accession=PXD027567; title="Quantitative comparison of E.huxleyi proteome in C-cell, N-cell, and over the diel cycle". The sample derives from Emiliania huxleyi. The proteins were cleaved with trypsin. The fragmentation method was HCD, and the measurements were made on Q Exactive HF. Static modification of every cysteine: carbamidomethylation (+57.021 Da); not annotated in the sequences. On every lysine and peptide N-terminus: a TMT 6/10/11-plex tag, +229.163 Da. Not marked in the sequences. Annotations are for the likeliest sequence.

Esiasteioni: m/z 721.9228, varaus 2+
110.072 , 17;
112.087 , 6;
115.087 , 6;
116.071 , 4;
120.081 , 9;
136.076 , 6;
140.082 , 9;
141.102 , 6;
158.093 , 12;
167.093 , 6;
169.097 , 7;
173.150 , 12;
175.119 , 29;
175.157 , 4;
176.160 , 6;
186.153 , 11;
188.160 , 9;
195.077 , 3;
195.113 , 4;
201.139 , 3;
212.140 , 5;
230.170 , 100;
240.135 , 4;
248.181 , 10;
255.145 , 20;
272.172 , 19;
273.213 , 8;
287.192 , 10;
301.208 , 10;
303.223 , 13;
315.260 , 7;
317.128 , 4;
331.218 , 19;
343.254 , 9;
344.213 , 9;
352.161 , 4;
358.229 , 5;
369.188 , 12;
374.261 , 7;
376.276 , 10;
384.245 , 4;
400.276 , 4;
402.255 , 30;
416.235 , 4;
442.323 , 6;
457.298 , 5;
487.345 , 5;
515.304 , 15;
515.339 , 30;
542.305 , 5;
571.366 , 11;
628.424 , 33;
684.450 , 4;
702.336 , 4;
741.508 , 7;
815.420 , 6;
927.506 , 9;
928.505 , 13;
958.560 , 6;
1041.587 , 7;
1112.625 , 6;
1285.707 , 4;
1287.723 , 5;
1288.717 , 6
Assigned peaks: 175.119 -> y(1) | 272.172 -> y(2) | 542.305 -> y(5) | 702.336 -> y(6) | 815.420 -> y(7) | 928.505 -> y(8) | 1041.587 -> y(9) | 1112.625 -> y(10) | 331.218 -> b(1) | 402.255 -> b(2) | 515.339 -> b(3) | 628.424 -> b(4) | 741.508 -> b(5) | 958.560 -> b(7) | 158.093 -> y(1)-NH3 | 255.145 -> y(2)-NH3 | 369.188 -> y(3)-NH3 | 384.245 -> b(2)-H2O | 303.223 -> a(1) | 374.261 -> a(2) | 487.345 -> a(3) | 317.128 -> internal-CGV | 112.087 -> imm R-NH3 | 230.170 -> cleaved tag
Hits:
1. TALLLCGVNPR | 0.99
PTMs: only the fixed ones
Formula: C60[13C]4H112N17[15N]O17S
Error: +2.2 ppm
Intensity explained: 58%
Backbone bonds with an ion: 9 of 10
Source protein: magnesium chelatase (EMIHUDRAFT_420555, R1BIU3)
Residues: 92-102
Organism: Emiliania huxleyi